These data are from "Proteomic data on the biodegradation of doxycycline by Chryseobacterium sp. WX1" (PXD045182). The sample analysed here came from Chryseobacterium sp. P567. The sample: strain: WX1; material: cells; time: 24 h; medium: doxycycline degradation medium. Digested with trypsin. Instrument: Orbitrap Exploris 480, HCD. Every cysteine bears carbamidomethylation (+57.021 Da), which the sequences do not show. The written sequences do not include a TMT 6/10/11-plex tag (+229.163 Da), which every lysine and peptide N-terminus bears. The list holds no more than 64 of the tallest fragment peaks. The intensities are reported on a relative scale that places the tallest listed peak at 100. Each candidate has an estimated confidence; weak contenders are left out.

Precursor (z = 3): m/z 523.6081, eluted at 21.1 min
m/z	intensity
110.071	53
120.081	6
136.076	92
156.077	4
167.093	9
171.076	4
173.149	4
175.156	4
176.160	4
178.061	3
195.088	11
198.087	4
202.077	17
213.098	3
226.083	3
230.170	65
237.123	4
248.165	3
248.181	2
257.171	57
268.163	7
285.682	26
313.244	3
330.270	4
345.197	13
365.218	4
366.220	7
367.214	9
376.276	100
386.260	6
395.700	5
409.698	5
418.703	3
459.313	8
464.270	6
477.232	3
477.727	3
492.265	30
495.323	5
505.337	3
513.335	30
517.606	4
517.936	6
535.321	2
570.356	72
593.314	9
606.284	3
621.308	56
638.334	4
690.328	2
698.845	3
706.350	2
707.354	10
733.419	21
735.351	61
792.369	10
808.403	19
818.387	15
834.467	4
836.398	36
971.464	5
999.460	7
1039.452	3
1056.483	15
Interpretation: DFENTYGHK (prob. 99%)
PTMs: only the fixed ones
Formula: C65[13C]8H107N15[15N]2O21
Calculated mass: 1567.8037 Da
Bonds covered: 8 of 8
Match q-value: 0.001
Matched peaks: 110.07 -> imm. H | 120.08 -> imm. F | 136.08 -> imm. Y | 167.09 -> internal GH-CO | 195.09 -> internal GH | 230.17 -> cleaved tag | 257.17 -> y2²⁺ | 285.68 -> y3²⁺ | 345.20 -> b1 | 367.21 -> y4²⁺ | 376.28 -> y1 | 464.27 -> a2 | 492.27 -> b2 | 495.32 -> y2-H2O | 513.34 -> y2 | 517.61 -> precursor-H2O³⁺ | 517.94 -> precursor-NH3³⁺ | 570.36 -> y3 | 593.31 -> a3 | 621.31 -> b3 | 707.35 -> a4 | 733.42 -> y4 | 735.35 -> b4 | 808.40 -> a5 | 818.39 -> b5-H2O | 834.47 -> y5 | 836.40 -> b5 | 971.46 -> a6 | 999.46 -> b6 | 1039.45 -> b7-NH3 | 1056.48 -> b7